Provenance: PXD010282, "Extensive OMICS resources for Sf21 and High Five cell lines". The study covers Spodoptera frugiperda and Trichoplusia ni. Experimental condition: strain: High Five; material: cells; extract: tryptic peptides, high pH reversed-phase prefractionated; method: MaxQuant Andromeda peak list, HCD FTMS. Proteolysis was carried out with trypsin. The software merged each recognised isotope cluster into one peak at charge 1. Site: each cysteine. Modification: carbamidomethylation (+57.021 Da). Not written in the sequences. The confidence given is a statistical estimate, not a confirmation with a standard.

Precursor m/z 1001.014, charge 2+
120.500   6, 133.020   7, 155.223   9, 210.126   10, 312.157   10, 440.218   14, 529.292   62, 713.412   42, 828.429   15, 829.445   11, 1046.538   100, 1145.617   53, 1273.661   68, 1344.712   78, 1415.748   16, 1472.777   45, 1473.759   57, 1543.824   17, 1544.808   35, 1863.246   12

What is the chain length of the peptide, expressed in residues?
Residues: 19.

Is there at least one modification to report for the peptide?
No reportable modification.

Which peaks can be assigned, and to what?
1046.538 [y9], 1344.712 [y12], 1273.661 [y11], 529.292 [y4], 1145.617 [y10], 1472.777 [y14], 713.412 [y6], 1543.824 [y15], 1415.748 [y13], 828.429 [y7], 440.218 [b4-18], 312.157 [b3-18]

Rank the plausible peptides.
ESIQAGAAQVFADALPAWR - very high

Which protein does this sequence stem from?
PAX3- and PAX7-binding protein 1-like (LOC113493051, A0A7E5VEA5, Trichoplusia ni), residues 182 to 200.

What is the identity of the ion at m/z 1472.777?
The ion y14 gives the peak at m/z 1472.777; it corresponds to the last 14 residues (GAAQVFADALPAWR), charge 1+.

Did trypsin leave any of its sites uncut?
No, none.

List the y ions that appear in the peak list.
y4, y6, y7, y9, y10, y11, y12, y13, y14 and y15.